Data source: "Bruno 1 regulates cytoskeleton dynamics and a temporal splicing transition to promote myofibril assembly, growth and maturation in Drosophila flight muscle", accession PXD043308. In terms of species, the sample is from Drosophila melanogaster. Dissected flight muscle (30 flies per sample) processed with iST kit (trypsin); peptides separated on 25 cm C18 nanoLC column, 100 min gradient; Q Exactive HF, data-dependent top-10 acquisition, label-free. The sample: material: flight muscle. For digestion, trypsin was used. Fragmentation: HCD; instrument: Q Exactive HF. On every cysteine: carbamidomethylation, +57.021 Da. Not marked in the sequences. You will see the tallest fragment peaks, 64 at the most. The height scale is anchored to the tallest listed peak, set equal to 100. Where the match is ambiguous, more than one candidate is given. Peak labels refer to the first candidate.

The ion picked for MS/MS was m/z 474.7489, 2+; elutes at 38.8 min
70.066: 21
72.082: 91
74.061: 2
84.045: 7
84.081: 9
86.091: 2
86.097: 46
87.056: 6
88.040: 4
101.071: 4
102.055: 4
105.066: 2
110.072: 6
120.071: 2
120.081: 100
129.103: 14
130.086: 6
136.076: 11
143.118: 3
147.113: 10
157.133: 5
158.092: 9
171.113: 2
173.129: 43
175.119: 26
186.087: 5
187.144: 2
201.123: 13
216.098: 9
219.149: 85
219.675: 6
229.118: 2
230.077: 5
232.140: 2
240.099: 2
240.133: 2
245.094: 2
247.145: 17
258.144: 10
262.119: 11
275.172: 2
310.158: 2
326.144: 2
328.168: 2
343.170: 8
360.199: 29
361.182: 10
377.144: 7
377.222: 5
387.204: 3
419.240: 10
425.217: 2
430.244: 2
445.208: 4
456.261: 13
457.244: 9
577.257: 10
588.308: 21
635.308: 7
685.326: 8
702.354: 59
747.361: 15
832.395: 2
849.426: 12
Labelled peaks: 175.119 y1 +R, 360.199 y3 +GQ, 588.308 y5 +DI, 702.354 y6 +N, 849.426 y7 +F, 425.217 y7²⁺, 247.145 b2 +VF, 361.182 b3 +N, 158.092 y1-NH3, 343.170 y3-NH3, 456.261 y4-NH3, 685.326 y6-NH3, 832.395 y7-NH3, 219.149 a2, 143.118 IG-CO internal, 171.113 IG internal, 186.087 GQ internal, 201.123 DI-CO internal, 229.118 DI internal, 230.077 ND internal, 262.119 FN internal, 377.144 FND internal, 72.082 imm V, 84.045 imm Q-NH3, 86.097 imm L/I, 87.056 imm N, 88.040 imm D, 101.071 imm Q, 120.081 imm F
Top hit: VFNDIGQR 0.99
Modified residues: none | Chemical formula: C41H65N13O13 | Theoretical neutral mass: 947.4825 Da | Error: +0.8 ppm | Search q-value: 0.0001 | Precursor neutral mass: 947.483 Da | Order taken from the database: D4-I5, G6-Q7